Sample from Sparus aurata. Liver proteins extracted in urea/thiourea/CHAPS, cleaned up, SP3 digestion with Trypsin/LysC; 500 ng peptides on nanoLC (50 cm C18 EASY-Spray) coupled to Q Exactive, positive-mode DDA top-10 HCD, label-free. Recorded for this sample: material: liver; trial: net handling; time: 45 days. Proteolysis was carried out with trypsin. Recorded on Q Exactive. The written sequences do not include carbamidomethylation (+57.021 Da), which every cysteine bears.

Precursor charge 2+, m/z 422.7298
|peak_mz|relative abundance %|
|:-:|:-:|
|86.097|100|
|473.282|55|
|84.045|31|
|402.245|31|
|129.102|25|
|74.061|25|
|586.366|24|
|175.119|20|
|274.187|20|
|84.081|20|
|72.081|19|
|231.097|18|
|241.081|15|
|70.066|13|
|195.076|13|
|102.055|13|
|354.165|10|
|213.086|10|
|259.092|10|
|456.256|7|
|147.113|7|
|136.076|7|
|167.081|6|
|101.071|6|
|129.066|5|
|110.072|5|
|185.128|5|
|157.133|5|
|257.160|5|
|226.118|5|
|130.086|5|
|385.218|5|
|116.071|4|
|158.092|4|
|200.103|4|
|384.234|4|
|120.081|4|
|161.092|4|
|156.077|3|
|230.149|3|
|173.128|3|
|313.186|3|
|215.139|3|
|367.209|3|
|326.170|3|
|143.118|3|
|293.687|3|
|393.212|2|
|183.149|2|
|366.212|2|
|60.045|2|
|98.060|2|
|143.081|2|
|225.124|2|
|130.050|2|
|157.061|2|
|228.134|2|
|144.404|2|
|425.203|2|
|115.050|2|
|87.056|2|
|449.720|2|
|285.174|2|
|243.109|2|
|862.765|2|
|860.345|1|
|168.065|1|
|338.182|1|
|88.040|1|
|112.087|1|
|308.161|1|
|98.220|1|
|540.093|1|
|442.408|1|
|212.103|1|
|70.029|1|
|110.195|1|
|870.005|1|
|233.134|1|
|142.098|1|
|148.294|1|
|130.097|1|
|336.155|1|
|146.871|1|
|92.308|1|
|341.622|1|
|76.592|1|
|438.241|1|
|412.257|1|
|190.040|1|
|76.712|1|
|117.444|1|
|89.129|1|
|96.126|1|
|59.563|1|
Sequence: EELAQVR
Est. probability: 98%
Formula: C35H61N11O13 | Calculated mass: 843.4450 Da | Explained intensity: 64% | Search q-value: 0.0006 | Neutral mass: 843.445 Da | Residues whose order the peaks leave open: none
Matched peaks:
mz,ion
72.081,imm(V)
84.045,imm(E-H2O)
86.097,imm(L/I)
101.071,imm(Q)
102.055,a1
112.087,imm(R-NH3)
157.133,internal LA-CO
158.092,y1-NH3
175.119,y1
185.128,internal LA
200.103,internal AQ
228.134,internal QV
231.097,a2
241.081,b2-H2O
257.160,y2-NH3
259.092,b2
274.187,y2
285.174,y5-NH3^2
293.687,y5^2
313.186,internal LAQ
354.165,b3-H2O
384.234,y3-H2O
385.218,y3-NH3
402.245,y3
412.257,internal LAQV
425.203,b4-H2O
456.256,y4-NH3
473.282,y4
586.366,y5